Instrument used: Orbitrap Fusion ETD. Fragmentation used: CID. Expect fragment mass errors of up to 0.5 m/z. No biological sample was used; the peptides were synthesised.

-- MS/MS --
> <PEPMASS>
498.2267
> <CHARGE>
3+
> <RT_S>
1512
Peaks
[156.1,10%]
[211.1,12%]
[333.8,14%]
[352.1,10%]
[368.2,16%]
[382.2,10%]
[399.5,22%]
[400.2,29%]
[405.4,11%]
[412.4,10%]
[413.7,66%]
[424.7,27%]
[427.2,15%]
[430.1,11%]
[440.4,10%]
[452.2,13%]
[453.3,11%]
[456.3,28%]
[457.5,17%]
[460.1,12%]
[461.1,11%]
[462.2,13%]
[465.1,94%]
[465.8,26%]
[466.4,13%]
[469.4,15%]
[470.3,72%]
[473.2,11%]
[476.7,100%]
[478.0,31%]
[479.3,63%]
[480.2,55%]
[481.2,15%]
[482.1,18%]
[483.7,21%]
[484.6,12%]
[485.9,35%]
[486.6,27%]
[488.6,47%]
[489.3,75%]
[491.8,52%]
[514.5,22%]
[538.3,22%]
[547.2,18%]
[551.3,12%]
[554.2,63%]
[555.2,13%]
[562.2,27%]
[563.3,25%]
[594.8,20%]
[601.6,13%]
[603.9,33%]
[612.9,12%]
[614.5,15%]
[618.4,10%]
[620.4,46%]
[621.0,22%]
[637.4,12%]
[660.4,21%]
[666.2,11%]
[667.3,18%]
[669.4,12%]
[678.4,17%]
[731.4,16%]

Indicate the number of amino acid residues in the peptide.
The peptide has 12 residues.

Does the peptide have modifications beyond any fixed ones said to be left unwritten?
Yes. On the peptide: carbamidomethylation on C6.

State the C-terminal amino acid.
H, histidine.

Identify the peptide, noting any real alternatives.
HFDEHC(cam)LPSTIH, 0.99

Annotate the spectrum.
156.1 = y1, 554.2 = y5, 667.3 = y6, 547.2 = y9(2+), 678.4 = y11(2+), 400.2 = b3, 666.2 = b5, 413.7 = b6(2+), 470.3 = b7(2+), 562.2 = b9(2+), 612.9 = b10(2+), 603.9 = b10-H2O(2+), 669.4 = b11(2+) or y11-H2O(2+), 555.2 = y5 13C

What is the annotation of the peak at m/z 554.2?
Ion y5 is the peak at m/z 554.2: the last 5 residues (PSTIH), charge 1+.

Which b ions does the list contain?
b3, b5, b6, b7, b9 and b10.

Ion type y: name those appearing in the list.
y1, y5, y6, y9 and y11.